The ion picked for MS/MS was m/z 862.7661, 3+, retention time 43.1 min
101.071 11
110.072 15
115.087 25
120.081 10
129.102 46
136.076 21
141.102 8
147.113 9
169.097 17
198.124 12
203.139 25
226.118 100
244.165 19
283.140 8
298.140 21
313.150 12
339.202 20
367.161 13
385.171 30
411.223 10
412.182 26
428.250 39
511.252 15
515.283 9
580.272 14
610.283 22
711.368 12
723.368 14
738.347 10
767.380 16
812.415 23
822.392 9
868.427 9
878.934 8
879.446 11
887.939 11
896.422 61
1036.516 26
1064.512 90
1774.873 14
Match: GRPQEAGAEPAPQGEVSLPAESPQLA, probability 90%
PTMs: none | Chemical formula: C110H176N32O40 | Calculated mass: 2585.2722 Da | Mass error: +1.7 ppm | Matched intensity: 78% | Neutral mass: 2585.276 Da | Specificity: one end was not made by the enzyme | Residues the ladder does not order: G1-A8, P10-A11, P12-E15, V16-L18, P19-E21, P23-Q24, L25-A26
Interpreted peaks: 101.071 [Imm-Q], 141.102 [internal PA-CO], 169.097 [internal PA], 198.124 [internal PQ-CO], 203.139 [y2], 226.118 [internal PQ], 283.140 [internal PQG], 298.140 [internal AEP], 313.150 [internal SPQ], 339.202 [internal PQL], 385.171 [internal PAES], 411.223 [y4-NH3], 412.182 [internal PQGE], 428.250 [y4], 511.252 [internal PQGEV], 515.283 [y5], 580.272 [internal PAPQGE], 610.283 [internal PAESPQ], 738.347 [b15++], 767.380 [b8], 812.415 [y8], 822.392 [b17-H2O++], 868.427 [a9], 878.934 [b18-H2O++], 887.939 [b18++], 896.422 [b9], 1036.516 [a11], 1064.512 [b11], 1774.873 [b18]

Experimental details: Enzyme used for proteolysis: trypsin. The measurements were made on Q Exactive HF-X.